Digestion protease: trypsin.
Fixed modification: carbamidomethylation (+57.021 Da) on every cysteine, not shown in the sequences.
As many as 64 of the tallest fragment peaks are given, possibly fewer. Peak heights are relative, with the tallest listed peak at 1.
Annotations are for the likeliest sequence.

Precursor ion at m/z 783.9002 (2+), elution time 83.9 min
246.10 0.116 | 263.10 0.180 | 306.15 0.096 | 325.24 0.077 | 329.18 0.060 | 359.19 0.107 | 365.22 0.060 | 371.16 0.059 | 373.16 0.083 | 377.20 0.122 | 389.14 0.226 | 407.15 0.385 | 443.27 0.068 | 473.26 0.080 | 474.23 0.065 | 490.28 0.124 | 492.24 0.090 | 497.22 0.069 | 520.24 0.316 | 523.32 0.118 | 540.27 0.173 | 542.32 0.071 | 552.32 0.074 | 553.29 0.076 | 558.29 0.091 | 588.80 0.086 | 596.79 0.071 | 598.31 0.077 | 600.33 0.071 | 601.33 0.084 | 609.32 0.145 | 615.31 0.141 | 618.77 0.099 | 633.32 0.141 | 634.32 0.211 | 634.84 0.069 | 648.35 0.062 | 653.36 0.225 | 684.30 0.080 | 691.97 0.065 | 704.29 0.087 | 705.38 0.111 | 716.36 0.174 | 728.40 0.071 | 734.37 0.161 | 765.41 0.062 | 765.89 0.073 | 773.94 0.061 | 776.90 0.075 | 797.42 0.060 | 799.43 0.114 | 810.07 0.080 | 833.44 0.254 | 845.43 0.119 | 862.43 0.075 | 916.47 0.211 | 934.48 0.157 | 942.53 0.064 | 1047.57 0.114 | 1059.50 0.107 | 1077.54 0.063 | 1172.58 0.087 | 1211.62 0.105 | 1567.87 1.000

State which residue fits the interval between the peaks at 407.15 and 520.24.
For a gap of 113.09, the match is leucine or isoleucine (L/I), with residue mass 113.08.

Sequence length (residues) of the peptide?
Number of residues: 16.

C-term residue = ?
S (serine).

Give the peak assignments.
377.20,y4
490.28,y5 +I
648.35,y7 +GT
705.38,y8 +G
833.44,y9 +Q
934.48,y10 +T
1047.57,y11 +L
263.10,b2 +DF
407.15,b4 +SG
520.24,b5 +I
633.32,b6 +L
734.37,b7 +T
862.43,b8 +Q
246.10,y3-H2O
359.19,y4-H2O
916.47,y10-H2O
389.14,b4-H2O
615.31,b6-H2O
716.36,b7-H2O
1059.50,b11-H2O
1172.58,b12-H2O
329.18,GGTI internal

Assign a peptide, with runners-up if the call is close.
{"DFSGILTQGGTILGTS": "very high"}